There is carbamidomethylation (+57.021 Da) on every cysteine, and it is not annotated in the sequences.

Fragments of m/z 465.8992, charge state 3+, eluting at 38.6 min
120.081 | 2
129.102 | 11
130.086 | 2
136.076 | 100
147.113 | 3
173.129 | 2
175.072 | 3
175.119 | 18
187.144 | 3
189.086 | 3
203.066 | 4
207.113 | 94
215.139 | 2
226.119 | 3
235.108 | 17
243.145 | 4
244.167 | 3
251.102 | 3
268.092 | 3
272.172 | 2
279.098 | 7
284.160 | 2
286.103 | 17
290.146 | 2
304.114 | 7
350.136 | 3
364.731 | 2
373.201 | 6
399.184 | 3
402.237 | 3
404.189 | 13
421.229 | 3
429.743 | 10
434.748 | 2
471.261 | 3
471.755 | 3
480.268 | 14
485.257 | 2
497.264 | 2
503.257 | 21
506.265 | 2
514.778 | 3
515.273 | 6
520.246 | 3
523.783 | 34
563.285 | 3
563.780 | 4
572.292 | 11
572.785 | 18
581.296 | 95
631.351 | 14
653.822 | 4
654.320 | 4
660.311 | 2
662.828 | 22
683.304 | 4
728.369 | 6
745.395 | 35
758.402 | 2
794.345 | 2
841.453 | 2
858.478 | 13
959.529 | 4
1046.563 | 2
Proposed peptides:
1) AYDSTLNKVNDR: 99%
Modified residues: none
Monoisotopic mass: 1394.6790 Da
Error: -2.3 ppm
Explained intensity: 90%
Backbone bonds with an ion: 11 of 11
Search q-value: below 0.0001
Precursor neutral mass: 1394.676 Da
Annotation:
* 136.076 = imm. Y
* 175.072 = int DS-CO
* 175.119 = y1+
* 187.144 = int TL-CO
* 189.086 = int ST
* 203.066 = int DS
* 207.113 = a2+
* 215.139 = int TL
* 235.108 = b2+
* 243.145 = int NK
* 251.102 = int YD-CO
* 279.098 = int YD
* 286.103 = int DST-H2O
* 290.146 = y2+
* 304.114 = int DST
* 350.136 = b3+
* 373.201 = y6++
* 404.189 = y3+
* 421.229 = y7-NH3++
* 429.743 = y7++
* 471.261 = y8-H2O++
* 471.755 = y8-NH3++
* 480.268 = y8++
* 503.257 = y4+
* 514.778 = y9-H2O++
* 515.273 = y9-NH3++
* 523.783 = y9++
* 572.292 = y10-H2O++
* 572.785 = y10-NH3++
* 581.296 = y10++
* 631.351 = y5+
* 653.822 = y11-H2O++
* 654.320 = y11-NH3++
* 662.828 = y11++
* 728.369 = y6-NH3+
* 745.395 = y6+
* 841.453 = y7-NH3+
* 858.478 = y7+
* 959.529 = y8+
* 1046.563 = y9+

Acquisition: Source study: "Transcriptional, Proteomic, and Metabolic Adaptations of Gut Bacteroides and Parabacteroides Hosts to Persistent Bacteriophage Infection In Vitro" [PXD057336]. Proteins were proteolysed with trypsin. Acquisition: HCD on Orbitrap Exploris 480.